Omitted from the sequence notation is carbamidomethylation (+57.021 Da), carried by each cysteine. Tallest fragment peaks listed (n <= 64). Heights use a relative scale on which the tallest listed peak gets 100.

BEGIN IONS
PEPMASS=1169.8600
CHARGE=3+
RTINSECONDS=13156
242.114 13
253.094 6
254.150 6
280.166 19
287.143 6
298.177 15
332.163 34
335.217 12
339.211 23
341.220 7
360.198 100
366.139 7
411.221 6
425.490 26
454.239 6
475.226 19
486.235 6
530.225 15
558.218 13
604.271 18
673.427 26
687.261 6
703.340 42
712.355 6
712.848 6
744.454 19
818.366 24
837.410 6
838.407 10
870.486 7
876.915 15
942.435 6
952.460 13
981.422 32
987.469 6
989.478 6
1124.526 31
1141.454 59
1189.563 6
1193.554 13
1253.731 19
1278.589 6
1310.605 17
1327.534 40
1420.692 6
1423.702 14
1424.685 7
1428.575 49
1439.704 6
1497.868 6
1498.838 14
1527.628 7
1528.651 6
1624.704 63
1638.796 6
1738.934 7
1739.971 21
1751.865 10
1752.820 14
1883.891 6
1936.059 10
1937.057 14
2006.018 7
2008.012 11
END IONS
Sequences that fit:
* SMLLNYQHHWIVDN(deam)MPVTWCYDVEDGQR [near certain]
Mods: deamidation on N14
Formula: C155H223N41O47S3
Mass error: +2.8 ppm
Explained intensity: 60%
Protein's organism: Homo sapiens
Neutral mass: 3506.558 Da
Order taken from the database: S1-L3, L4-H8, V12-N14, G26-R28
Peaks accounted for: 360.20 is y3; 475.23 is y4; 604.27 is y5; 703.34 is y6; 818.37 is y7; 981.42 is y8; 1141.45 is y9; 1327.53 is y10; 1428.58 is y11; 1527.63 is y12; 1624.70 is y13; 332.16 is b3; 987.47 is b8; 1124.53 is b9; 1310.61 is b10; 1423.70 is b11; 712.36 is b11^2; 1752.82 is b14; 876.92 is b14^2; 1883.89 is b15; 942.44 is b15^2; 280.17 is internal PVT-H2O; 298.18 is internal PVT; 341.22 is internal LLN

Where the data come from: Material from Homo sapiens was analysed. Recorded for this sample: material: eutopic endometrial stromal cells; method: SILAC spike-in standard, Q Exactive LC-MS/MS. The peptides come from proteins digested with trypsin. Which fragmentation method? HCD.